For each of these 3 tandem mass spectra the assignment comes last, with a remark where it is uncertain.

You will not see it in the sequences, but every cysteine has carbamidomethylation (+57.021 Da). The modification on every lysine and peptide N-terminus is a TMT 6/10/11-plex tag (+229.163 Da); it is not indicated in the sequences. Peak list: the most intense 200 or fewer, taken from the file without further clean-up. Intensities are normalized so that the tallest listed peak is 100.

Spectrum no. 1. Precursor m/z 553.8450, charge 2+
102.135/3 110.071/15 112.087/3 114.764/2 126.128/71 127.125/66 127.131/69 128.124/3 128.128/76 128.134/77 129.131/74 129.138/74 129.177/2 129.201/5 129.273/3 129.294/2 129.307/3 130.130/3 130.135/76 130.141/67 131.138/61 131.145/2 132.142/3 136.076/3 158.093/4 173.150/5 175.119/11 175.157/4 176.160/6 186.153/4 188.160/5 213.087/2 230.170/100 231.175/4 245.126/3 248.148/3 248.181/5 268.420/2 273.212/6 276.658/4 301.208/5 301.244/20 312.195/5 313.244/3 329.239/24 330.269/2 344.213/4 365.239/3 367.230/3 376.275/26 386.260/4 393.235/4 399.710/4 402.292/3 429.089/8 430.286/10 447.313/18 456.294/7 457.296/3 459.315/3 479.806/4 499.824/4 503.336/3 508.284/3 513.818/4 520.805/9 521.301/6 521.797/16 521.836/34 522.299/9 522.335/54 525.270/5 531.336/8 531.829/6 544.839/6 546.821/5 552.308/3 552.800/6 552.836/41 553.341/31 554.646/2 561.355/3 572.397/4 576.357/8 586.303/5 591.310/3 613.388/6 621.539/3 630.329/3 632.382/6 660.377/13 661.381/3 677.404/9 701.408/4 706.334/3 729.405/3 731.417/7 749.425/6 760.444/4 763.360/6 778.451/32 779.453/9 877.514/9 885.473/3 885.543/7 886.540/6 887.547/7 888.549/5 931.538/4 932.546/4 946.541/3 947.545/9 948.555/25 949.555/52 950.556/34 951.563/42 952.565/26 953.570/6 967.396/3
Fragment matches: no ion series assigned
Best match: not identified

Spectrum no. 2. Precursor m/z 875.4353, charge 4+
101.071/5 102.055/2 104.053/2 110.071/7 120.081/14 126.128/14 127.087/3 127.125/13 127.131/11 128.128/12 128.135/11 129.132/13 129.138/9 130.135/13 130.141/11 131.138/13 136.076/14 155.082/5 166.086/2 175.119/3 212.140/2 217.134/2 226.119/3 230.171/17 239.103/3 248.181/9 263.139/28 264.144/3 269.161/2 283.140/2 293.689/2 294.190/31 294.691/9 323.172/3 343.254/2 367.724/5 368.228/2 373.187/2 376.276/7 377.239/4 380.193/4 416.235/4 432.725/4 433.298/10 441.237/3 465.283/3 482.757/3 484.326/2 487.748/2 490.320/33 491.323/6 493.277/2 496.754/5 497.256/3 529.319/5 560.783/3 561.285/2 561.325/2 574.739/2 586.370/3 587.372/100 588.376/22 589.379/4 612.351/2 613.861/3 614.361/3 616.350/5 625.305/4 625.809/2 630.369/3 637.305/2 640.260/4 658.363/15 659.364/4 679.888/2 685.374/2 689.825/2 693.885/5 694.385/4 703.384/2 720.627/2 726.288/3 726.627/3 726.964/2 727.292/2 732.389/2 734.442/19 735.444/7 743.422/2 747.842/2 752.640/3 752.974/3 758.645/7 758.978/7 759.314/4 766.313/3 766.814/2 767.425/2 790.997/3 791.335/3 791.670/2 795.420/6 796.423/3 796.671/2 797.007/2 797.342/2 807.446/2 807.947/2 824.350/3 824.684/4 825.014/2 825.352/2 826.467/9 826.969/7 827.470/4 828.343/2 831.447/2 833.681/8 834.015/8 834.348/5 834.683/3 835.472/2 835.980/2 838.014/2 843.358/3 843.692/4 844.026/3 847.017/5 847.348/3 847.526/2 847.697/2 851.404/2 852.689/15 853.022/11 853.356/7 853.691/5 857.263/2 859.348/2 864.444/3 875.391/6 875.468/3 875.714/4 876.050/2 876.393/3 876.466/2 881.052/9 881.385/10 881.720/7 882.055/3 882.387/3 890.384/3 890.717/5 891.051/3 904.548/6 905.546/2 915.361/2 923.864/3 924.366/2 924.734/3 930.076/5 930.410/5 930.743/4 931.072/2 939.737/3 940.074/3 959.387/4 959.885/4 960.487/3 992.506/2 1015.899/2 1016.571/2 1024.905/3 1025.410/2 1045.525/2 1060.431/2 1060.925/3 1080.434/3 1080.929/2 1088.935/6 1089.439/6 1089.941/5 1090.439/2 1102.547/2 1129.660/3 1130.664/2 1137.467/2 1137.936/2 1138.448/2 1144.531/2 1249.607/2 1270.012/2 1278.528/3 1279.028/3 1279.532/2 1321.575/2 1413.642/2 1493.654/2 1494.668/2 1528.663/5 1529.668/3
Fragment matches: no ion series assigned
Best match: no confident match

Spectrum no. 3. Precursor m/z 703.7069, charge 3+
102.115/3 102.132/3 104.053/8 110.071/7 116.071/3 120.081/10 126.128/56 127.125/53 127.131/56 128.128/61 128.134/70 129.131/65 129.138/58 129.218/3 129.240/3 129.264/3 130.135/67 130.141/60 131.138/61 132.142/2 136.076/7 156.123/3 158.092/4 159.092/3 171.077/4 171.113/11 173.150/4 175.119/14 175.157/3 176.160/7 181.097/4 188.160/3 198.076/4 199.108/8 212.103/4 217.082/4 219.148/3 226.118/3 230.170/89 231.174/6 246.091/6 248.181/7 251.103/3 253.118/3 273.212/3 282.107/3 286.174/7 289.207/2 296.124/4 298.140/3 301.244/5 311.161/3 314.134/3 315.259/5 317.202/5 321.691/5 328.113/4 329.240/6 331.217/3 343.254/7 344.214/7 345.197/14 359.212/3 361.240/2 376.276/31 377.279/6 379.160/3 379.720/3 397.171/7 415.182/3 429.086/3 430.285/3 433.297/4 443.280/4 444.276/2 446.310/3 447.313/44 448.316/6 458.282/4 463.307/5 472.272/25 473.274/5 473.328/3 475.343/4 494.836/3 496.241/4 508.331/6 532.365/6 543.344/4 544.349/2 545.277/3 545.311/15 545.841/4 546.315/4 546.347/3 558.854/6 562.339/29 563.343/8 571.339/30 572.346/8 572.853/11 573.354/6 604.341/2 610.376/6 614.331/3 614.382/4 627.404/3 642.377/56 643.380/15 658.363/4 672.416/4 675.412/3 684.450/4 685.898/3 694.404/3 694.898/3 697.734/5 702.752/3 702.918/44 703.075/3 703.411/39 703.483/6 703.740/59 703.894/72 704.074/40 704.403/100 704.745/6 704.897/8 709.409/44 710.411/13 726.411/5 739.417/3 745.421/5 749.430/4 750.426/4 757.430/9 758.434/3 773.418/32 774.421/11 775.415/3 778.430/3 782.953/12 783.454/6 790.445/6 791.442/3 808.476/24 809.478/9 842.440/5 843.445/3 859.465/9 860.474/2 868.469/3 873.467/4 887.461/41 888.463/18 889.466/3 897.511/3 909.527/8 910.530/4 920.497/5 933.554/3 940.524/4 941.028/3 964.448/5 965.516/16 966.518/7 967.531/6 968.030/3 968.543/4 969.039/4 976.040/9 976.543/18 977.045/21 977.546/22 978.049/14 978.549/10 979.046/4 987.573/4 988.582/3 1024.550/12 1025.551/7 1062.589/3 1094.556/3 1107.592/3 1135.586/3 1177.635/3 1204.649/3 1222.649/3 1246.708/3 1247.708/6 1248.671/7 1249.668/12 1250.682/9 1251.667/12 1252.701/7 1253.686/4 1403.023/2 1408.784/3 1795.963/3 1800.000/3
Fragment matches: no ion series assigned
Best match: unknown

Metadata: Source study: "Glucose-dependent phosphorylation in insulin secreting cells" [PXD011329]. The sample comes from Rattus norvegicus. Enzyme used for proteolysis: trypsin. Instrument | LTQ Orbitrap Elite.